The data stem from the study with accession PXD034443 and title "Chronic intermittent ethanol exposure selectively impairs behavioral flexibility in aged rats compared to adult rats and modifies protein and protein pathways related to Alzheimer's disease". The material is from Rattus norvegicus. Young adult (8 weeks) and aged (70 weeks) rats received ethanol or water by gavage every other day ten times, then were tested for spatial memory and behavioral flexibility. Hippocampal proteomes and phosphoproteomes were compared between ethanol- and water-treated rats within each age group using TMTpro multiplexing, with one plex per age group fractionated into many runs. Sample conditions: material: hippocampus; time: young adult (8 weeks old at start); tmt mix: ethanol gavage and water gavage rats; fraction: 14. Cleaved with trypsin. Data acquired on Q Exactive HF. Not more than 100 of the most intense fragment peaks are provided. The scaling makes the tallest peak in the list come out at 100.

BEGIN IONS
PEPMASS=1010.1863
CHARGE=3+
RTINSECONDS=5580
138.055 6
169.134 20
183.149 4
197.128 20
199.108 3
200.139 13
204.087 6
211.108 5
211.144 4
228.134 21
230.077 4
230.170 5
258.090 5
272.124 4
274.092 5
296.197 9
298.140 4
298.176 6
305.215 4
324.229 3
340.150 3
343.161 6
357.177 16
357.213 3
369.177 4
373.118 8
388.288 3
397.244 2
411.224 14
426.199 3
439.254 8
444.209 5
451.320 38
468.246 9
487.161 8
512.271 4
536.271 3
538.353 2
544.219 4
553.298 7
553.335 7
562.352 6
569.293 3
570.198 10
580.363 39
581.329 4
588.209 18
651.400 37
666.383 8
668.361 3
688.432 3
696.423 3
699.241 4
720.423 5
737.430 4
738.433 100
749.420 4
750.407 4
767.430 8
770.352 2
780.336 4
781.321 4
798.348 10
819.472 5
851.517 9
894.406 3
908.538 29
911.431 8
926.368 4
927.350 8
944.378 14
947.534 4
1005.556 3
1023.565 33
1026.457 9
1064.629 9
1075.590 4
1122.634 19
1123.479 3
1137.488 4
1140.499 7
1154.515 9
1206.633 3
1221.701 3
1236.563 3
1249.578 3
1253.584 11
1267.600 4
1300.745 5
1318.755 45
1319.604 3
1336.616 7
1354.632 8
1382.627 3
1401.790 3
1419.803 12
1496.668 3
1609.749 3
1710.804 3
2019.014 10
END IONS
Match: NLEPC(+57.02)DNTPIIDNITPVVDGISAEK(+304.21) [0.99]
PTMs: carbamidomethylation on C5 and a TMTpro tag on K25; Monoisotopic mass: 3027.5395 Da; Precursor mass error: -0.8 ppm; Share of listed intensity explained: 77%; Bonds covered: 18 of 24; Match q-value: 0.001; Organism: Rattus norvegicus
Assigned peaks:
mz,ion
169.134,int PV-CO
183.149,int PI-CO
197.128,int PV
199.108,int TP
200.139,a2
211.108,b2-NH3
211.144,int PI
228.134,b2
230.077,int DN
258.090,int PC(+57.02)
272.124,int VDG
296.197,int PVV
298.176,int TPV
305.215,whole tag
324.229,int PII
340.150,b3-NH3
343.161,int IDN
357.177,b3
373.118,int PC(+57.02)D
397.244,int TPVV
411.224,int PVVD
439.254,int PIID
444.209,int DNIT
451.320,y1
468.246,int PVVDG
487.161,int PC(+57.02)DN
553.298,int PIIDN
562.352,y2-H2O
580.363,y2
581.329,int PVVDGI
588.209,int PC(+57.02)DNT
651.400,y3
666.383,int PIIDNI
720.423,y4-H2O
738.433,y4
851.517,y5
908.538,y6
926.368,b8-H2O
927.350,b8-NH3
944.378,b8
1005.556,y7-H2O
1023.565,y7
1122.634,y8
1137.488,b10-NH3
1154.515,b10
1221.701,y9
1249.578,b11-H2O
1267.600,b11
1300.745,y10-H2O
1318.755,y10
1354.632,a12
1382.627,b12
1401.790,y11-H2O
1419.803,y11
1496.668,b13
1609.749,b14
1710.804,b15